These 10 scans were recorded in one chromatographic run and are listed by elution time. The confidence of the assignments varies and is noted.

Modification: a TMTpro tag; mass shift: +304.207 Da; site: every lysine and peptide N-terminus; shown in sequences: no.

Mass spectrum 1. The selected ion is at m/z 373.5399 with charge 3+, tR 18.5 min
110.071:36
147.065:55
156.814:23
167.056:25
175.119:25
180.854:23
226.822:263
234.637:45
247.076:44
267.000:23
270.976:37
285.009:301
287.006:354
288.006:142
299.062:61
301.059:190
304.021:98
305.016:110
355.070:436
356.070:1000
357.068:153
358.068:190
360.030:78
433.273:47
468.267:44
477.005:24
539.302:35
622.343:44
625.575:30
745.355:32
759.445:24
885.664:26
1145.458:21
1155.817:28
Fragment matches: 175.119 y_1+ | 468.267 y_4+ | 234.637 y_4++ | 539.302 y_5+ | 433.273 b_1+ | 622.343 y_6-CH4SO+ | 110.071 imm. H
Possible identities: {"QM(+15.99)AHGVR": 0.90}
Elemental formula: C40[13C]7H80N14[15N]2O13S
Error: -0.7 ppm
Neutral mass: 1117.598 Da

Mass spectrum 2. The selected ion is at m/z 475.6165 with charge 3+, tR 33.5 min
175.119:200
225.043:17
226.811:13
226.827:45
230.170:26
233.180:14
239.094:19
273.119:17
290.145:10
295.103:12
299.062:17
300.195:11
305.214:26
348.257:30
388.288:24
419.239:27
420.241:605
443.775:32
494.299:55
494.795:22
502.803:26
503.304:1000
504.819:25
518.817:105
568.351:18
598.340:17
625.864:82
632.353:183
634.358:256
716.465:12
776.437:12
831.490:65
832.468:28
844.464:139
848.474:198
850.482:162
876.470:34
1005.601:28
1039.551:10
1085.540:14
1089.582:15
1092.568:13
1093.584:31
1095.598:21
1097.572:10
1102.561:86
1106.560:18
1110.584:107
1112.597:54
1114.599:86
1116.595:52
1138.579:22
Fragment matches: 175.119 y_1+ | 290.145 y_2+ | 1005.601 y_6+ | 503.304 y_6++ | 420.241 b_1+ | 518.817 b_4++ | 568.351 b_5++ | 625.864 b_6++ | 273.119 y_2-NH3+ | 494.299 y_6-H2O++ | 494.795 y_6-NH3++ | 716.465 internal PSKV | 831.490 internal PSKVD | 305.214 intact tag
Possible identities: {"DPSKVDR": 0.85}
Elemental formula: C49[13C]14H107N13[15N]4O19
Error: -0.2 ppm
Neutral mass: 1423.828 Da

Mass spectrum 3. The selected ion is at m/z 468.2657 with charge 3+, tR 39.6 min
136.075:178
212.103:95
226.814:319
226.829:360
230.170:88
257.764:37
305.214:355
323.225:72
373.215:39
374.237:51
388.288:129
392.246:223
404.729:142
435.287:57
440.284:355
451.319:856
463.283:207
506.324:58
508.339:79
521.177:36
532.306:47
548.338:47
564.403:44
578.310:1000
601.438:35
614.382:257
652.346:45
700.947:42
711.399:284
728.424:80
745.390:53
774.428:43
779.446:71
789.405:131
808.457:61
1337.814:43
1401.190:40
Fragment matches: 451.319 y_1+ | 614.382 y_2+ | 728.424 y_3+ | 392.246 b_1+ | 463.283 b_2+ | 578.310 b_3+ | 789.405 b_5+ | 711.399 y_3-NH3+ | 808.457 y_4-NH3+ | 404.729 y_4-NH3++ | 435.287 a_2+ | 212.103 internal PN | 136.075 imm. Y | 305.214 intact tag
Possible identities: {"SADPNYK": 0.99}
Elemental formula: C50[13C]14H101N11[15N]4O19
Error: +0.2 ppm
Neutral mass: 1401.775 Da

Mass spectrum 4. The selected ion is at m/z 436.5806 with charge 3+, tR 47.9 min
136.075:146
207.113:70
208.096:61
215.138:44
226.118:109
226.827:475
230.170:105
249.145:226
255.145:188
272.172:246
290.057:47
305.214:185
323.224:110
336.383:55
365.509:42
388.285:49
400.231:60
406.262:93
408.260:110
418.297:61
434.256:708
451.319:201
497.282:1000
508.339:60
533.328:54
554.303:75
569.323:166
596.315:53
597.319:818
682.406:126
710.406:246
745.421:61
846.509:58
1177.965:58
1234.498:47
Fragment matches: 272.172 y_2+ | 400.231 y_3+ | 497.282 y_4+ | 249.145 y_4++ | 434.256 b_1+ | 597.319 b_2+ | 710.406 b_3+ | 255.145 y_2-NH3+ | 406.262 a_1+ | 569.323 a_2+ | 682.406 a_3+ | 215.138 internal LT | 226.118 internal PQ | 136.075 imm. Y | 305.214 intact tag
Possible identities: {"EYLTPQPR": 0.99}
Elemental formula: C53[13C]7H95N13[15N]2O17
Error: -0.5 ppm
Neutral mass: 1306.720 Da

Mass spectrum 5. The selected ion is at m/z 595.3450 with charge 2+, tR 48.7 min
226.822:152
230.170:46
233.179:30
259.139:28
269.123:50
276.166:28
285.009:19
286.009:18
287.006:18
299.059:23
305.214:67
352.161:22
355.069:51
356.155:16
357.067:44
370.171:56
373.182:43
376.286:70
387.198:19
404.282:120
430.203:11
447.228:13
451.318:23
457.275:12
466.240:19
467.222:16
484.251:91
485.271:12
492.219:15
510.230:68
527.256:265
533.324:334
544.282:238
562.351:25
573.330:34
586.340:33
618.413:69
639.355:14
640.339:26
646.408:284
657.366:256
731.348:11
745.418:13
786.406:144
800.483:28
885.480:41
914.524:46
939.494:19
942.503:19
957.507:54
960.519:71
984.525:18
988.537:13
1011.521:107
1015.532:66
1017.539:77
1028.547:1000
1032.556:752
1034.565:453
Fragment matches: 276.166 y_2+ | 447.228 y_4+ | 544.282 y_5+ | 657.366 y_6+ | 786.406 y_7+ | 404.282 b_1+ | 533.324 b_2+ | 646.408 b_3+ | 800.483 b_5+ | 914.524 b_6+ | 259.139 y_2-NH3+ | 373.182 y_3-NH3+ | 430.203 y_4-NH3+ | 527.256 y_5-NH3+ | 639.355 y_6-H2O+ | 640.339 y_6-NH3+ | 376.286 a_1+ | 618.413 a_3+ | 586.340 parent-H2O++ | 269.123 internal PGN | 370.171 internal PGNT | 305.214 intact tag
Possible identities: {"VEIPGNTR": 0.99}
Elemental formula: C45[13C]7H89N13[15N]2O16
Error: -2.8 ppm
Neutral mass: 1188.675 Da

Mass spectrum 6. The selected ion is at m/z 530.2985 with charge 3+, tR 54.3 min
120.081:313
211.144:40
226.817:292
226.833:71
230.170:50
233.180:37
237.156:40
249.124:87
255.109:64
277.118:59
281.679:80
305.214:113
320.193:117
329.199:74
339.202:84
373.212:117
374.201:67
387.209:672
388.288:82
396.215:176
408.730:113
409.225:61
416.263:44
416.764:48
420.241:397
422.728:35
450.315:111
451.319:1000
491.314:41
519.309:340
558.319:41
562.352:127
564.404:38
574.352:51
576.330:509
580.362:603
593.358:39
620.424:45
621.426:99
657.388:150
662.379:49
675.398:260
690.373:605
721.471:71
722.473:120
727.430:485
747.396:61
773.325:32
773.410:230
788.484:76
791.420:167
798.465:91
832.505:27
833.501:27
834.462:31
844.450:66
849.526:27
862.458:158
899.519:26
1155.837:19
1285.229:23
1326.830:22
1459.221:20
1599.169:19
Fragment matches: 451.319 y_1+ | 580.362 y_2+ | 727.430 y_3+ | 798.465 y_4+ | 899.519 y_5+ | 420.241 b_1+ | 519.309 b_2+ | 576.330 b_3+ | 690.373 b_4+ | 791.420 b_5+ | 862.458 b_6+ | 562.352 y_2-H2O+ | 281.679 y_2-H2O++ | 558.319 b_3-H2O+ | 773.410 b_5-H2O+ | 844.450 b_6-H2O+ | 491.314 a_2+ | 662.379 a_4+ | 834.462 a_6+ | 249.124 internal FE-CO | 277.118 internal FE | 120.081 imm. F | 305.214 intact tag
Possible identities: {"DVGNTAFEK": 0.99}
Elemental formula: C58[13C]14H115N13[15N]4O22
Error: -1.1 ppm
Neutral mass: 1587.874 Da

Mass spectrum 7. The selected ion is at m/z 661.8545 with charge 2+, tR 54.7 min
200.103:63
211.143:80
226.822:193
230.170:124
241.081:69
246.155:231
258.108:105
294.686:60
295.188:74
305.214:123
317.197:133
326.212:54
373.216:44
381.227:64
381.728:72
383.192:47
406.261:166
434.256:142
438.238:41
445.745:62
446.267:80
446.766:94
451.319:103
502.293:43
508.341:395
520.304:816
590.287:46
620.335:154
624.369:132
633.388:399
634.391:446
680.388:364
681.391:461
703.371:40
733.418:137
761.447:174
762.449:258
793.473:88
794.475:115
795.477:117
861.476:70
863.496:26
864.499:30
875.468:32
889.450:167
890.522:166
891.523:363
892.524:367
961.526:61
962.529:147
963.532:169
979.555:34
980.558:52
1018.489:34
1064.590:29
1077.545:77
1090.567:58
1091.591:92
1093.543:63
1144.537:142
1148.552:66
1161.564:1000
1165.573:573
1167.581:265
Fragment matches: 246.155 y_2+ | 590.287 y_5+ | 703.371 y_6+ | 889.450 y_7+ | 434.256 b_1+ | 620.335 b_2+ | 733.418 b_3+ | 861.476 b_4+ | 1077.545 b_6+ | 406.261 a_1+ | 305.214 intact tag
Possible identities: {"EWLQSEAR": 0.90}
Elemental formula: C52[13C]7H92N14[15N]2O18
Error: -0.5 ppm
Neutral mass: 1321.694 Da

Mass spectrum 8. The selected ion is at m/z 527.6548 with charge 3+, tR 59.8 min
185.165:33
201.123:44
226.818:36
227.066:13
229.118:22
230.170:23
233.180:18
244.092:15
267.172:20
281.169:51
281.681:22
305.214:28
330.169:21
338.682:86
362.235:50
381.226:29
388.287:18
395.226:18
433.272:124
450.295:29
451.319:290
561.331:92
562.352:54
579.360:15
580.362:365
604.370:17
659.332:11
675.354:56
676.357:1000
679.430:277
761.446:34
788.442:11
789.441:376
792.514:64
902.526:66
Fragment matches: 451.319 y_1+ | 580.362 y_2+ | 679.430 y_3+ | 792.514 y_4+ | 362.235 b_1+ | 433.272 b_2+ | 561.331 b_3+ | 676.357 b_4+ | 789.441 b_5+ | 902.526 b_6+ | 562.352 y_2-H2O+ | 281.681 y_2-H2O++ | 659.332 b_4-NH3+ | 761.446 a_5+ | 201.123 internal DI-CO | 229.118 internal DI | 244.092 internal QD | 305.214 intact tag
Possible identities: {"GAQDIIVEK": 0.50, "GAQDILVEK": 0.50}
These differ only by I and L, which have the same mass.
Neutral mass: 1579.943 Da

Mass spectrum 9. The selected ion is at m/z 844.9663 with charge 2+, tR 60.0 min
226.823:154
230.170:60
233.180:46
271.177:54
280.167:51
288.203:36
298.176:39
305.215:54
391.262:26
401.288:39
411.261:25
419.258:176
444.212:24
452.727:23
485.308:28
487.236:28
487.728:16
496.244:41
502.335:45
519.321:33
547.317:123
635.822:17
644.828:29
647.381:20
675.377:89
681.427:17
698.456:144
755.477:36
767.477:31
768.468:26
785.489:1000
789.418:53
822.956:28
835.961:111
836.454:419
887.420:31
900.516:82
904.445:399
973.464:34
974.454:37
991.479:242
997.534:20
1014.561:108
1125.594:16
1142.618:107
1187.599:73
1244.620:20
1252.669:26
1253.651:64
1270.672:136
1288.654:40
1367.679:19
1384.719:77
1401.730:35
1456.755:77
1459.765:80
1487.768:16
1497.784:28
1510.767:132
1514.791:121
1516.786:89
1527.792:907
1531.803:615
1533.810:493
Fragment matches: 288.203 y_2+ | 401.288 y_3+ | 502.335 y_4+ | 698.456 y_6+ | 785.489 y_7+ | 900.516 y_8+ | 1014.561 y_9+ | 1142.618 y_10+ | 1270.672 y_11+ | 419.258 b_1+ | 547.317 b_2+ | 675.377 b_3+ | 789.418 b_4+ | 904.445 b_5+ | 991.479 b_6+ | 1187.599 b_8+ | 1288.654 b_9+ | 1401.730 b_10+ | 271.177 y_2-NH3+ | 485.308 y_4-NH3+ | 681.427 y_6-NH3+ | 767.477 y_7-H2O+ | 768.468 y_7-NH3+ | 997.534 y_9-NH3+ | 1125.594 y_10-NH3+ | 1252.669 y_11-H2O+ | 1253.651 y_11-NH3+ | 887.420 b_5-NH3+ | 973.464 b_6-H2O+ | 974.454 b_6-NH3+ | 1497.784 b_11-NH3+ | 391.262 a_1+ | 519.321 a_2+ | 647.381 a_3+ | 835.961 parent-H2O++ | 836.454 parent-NH3++ | 280.167 internal PVT-H2O | 298.176 internal PVT | 411.261 internal PVTL | 305.215 intact tag
Possible identities: {"NQQNDSPVTLLR": 0.99}
Elemental formula: C65[13C]7H122N20[15N]2O24
Error: +0.2 ppm
Neutral mass: 1687.918 Da

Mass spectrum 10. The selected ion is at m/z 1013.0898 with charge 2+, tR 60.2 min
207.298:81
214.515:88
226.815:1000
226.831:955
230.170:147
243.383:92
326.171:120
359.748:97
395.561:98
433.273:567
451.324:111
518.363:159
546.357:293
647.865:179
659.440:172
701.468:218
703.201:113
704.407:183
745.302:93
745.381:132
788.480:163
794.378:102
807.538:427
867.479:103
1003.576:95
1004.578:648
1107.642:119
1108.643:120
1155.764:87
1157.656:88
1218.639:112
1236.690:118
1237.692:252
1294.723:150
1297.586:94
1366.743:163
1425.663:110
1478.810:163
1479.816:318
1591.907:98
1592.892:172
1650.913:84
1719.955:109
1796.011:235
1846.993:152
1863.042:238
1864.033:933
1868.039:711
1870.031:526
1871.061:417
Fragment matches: 807.538 y_4+ | 1107.642 y_7+ | 1236.690 y_8+ | 1478.810 y_10+ | 1591.907 y_11+ | 433.273 b_1+ | 546.357 b_2+ | 659.440 b_3+ | 788.480 b_4+ | 518.363 a_2+ | 1003.576 parent-H2O++ | 1108.643 y_7+ iso1 | 1237.692 y_8+ iso1 | 1479.816 y_10+ iso1
Possible identities: {"QILEEANDVTKR as its M+1 isotope": 0.70}
Neutral mass: 2024.165 Da (M+1 peak)

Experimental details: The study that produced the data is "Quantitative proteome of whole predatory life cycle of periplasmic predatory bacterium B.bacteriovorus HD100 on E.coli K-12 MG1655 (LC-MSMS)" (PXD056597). Taxonomy: Bdellovibrio bacteriovorus HD100. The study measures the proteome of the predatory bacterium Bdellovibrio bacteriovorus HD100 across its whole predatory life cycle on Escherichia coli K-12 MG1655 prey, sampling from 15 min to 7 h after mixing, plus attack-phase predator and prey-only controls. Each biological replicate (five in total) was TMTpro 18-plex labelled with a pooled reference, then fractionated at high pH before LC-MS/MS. Sample details: strain: HD100 and K-12 MG1655; material: cell pellet; genotype: wild type; medium: Ca/HEPES buffer. Digest: trypsin. What were the spectra measured on? Orbitrap Fusion Lumos.